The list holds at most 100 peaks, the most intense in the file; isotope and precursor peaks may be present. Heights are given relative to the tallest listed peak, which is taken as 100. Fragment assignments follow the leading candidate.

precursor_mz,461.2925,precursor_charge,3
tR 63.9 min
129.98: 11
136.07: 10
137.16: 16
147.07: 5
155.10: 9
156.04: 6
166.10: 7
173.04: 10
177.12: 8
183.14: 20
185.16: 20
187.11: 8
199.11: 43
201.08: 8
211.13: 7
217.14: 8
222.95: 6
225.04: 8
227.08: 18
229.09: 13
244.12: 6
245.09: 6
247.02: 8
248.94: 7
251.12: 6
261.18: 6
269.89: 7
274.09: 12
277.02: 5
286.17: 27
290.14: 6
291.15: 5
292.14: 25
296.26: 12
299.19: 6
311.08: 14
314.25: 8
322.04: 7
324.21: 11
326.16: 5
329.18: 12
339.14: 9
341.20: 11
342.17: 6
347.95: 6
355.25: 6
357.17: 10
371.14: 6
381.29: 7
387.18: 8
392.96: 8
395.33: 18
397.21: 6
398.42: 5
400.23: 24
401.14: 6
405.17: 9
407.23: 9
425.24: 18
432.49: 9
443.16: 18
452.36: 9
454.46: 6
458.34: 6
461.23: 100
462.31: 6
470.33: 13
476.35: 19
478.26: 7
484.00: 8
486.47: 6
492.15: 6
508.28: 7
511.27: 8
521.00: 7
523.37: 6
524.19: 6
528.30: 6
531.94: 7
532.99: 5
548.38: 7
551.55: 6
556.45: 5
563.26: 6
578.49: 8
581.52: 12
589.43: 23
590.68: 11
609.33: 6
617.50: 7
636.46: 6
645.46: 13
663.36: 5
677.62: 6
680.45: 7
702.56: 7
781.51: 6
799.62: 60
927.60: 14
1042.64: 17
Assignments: y1-H2O at 137.16, y1 at 155.10, a2 at 199.11, y2 at 292.14, y7²⁺ at 400.23, y4-H2O at 458.34, y4 at 476.35, y11²⁺ at 578.49, y5 at 589.43, b7 at 680.45, y6 at 702.56, y7 at 799.62, y9 at 927.60, y10 at 1042.64
Suggested sequence: LLLDGAPLIAIHK[+8.0142]
Confidence: high
Alternatives: none
Modifications: a heavy SILAC label on K13
Chemical formula: C59[13C]6H112N14[15N]2O16
Theoretical neutral mass: 1380.8584 Da
Mass error: -2.0 ppm
Backbone bonds with an ion: 9 of 12
Protein match: Haloacid dehalogenase-like hydrolase domain-containing protein 2 (HDHD2, Q9H0R4)
Taxon: Homo sapiens
Order taken from the database: G5-A6, A10-I11

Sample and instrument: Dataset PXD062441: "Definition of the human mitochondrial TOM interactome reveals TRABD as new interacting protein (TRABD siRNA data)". In terms of species, the sample is from Homo sapiens. The peptides come from proteins digested with trypsin. These are HCD spectra acquired on Orbitrap Ascend. The fragment scans are low resolution (about ±0.5 m/z).